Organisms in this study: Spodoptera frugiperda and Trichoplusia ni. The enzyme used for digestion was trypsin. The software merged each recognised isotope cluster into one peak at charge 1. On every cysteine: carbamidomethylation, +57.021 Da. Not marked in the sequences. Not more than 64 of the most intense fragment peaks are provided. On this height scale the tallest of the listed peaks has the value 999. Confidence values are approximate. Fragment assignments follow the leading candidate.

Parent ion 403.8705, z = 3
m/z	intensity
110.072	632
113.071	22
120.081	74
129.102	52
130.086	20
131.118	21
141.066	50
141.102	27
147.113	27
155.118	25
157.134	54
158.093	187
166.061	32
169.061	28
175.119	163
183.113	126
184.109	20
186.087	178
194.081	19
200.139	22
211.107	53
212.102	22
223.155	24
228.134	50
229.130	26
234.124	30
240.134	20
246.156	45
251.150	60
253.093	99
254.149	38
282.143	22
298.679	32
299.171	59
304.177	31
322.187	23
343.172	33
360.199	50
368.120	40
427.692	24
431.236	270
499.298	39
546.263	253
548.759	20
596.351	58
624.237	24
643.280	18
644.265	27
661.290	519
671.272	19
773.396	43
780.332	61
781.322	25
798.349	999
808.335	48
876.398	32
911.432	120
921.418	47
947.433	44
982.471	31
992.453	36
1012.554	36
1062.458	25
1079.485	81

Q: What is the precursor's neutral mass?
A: 1208.590 Da; that is (m/z − 1.00728) times 3.

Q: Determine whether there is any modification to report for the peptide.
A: No, none.

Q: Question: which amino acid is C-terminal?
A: R, arginine.

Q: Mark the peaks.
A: y1 +R at 175.119, y2 +A at 246.156, y3 +N at 360.199, y4 +A at 431.236, y5 +D at 546.263, y6 +D at 661.290, y7 +H at 798.349, y8 +L at 911.432, y9 +A at 982.471, y10 2+ +N at 548.759, b2 +LN at 228.134, b3 +A at 299.171, y1-NH3 at 158.093, y2-NH3 at 229.130, y3-NH3 at 343.172, y6-H2O at 643.280, y6-NH3 at 644.265, y7-H2O at 780.332, y7-NH3 at 781.322, y10-NH3 at 1079.485, b2-NH3 at 211.107, b3-NH3 at 282.143, a2 at 200.139, internal-NA at 186.087, internal-LH-CO at 223.155, internal-LH at 251.150, internal-HD at 253.093, internal-ALH at 322.187, internal-HDD at 368.120, Imm-H at 110.072

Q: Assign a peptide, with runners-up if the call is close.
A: LNALHDDANAR (99%)

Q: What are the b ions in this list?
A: b2 and b3.

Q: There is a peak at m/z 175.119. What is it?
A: What appears at m/z 175.119 is y1, namely the last residue (R), charge 1+.

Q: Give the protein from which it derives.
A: Dedicator of cytokinesis protein 1 isoform X1 (LOC118270288, A0A9R0DUZ3, Spodoptera frugiperda), residues 183 to 193; the same sequence is also encoded elsewhere (other genes: 2).